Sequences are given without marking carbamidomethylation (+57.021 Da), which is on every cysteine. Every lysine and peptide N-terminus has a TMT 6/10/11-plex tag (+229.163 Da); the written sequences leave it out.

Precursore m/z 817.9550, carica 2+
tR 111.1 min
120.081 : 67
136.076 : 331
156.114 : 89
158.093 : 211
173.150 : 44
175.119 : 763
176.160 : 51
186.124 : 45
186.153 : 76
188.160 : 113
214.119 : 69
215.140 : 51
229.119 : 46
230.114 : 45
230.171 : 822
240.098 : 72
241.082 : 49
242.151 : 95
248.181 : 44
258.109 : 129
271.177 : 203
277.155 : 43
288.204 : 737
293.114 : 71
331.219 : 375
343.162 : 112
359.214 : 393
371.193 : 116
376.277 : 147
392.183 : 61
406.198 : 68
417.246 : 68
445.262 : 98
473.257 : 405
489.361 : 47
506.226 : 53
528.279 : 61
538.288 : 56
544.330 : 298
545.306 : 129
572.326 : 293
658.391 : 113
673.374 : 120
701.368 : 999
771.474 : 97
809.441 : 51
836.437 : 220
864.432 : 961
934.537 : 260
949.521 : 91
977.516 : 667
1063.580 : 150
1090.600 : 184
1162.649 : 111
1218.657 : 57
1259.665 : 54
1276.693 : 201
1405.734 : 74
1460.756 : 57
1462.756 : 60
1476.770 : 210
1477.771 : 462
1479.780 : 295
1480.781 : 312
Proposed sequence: ENVEYLIQELR (very high)
PTMs: only the fixed ones
Elemental formula: C70[13C]4H120N17[15N]O23
Mass error: +4.7 ppm
Protein match: Vacuolar protein sorting-associated protein 45 (Vps45, P97390)
Species: Mus musculus
Neutral mass: 1633.895 Da
Order not fixed by the main ion series: none
Fragment annotation: 701.368 (b4), 864.432 (b5), 230.171 (intact tag), 175.119 (y1), 288.204 (y2), 977.516 (b6), 473.257 (b2), 359.214 (b1), 331.219 (a1), 136.076 (imm Y), 544.330 (a3), 572.326 (b3), 934.537 (y7), 836.437 (a5), 158.093 (y1-NH3), 271.177 (y2-NH3), 1276.693 (y10), 1090.600 (b7), 1063.580 (y8), 258.109 (internal QE), 545.306 (y4), 673.374 (a4), 371.193 (internal IQE), 658.391 (y5), 343.162 (internal NVE), 1162.649 (y9), 445.262 (a2), 771.474 (y6), 242.151 (internal IQ), 949.521 (a6), 240.098 (internal QE-H2O), 293.114 (internal EY), 214.119 (internal NV), 417.246 (y3), 406.198 (internal EYL), 392.183 (internal VEY), 528.279 (y4-NH3), 1218.657 (b8), 1259.665 (y10-NH3), 506.226 (internal NVEY), 809.441 (precursor-NH3²⁺), 229.119 (internal VE), 186.124 (internal NV-CO), 230.114 (internal QE-CO), 277.155 (internal YL)

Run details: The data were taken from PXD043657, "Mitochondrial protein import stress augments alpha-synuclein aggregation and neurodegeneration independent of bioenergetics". This sample is of Mus musculus origin. Recorded for this sample: material: spinal cord, Triton X-100 insoluble fraction; extract: 0.5% Triton X-100 insoluble fraction. Digested with trypsin. Source instrument: Orbitrap Fusion Lumos.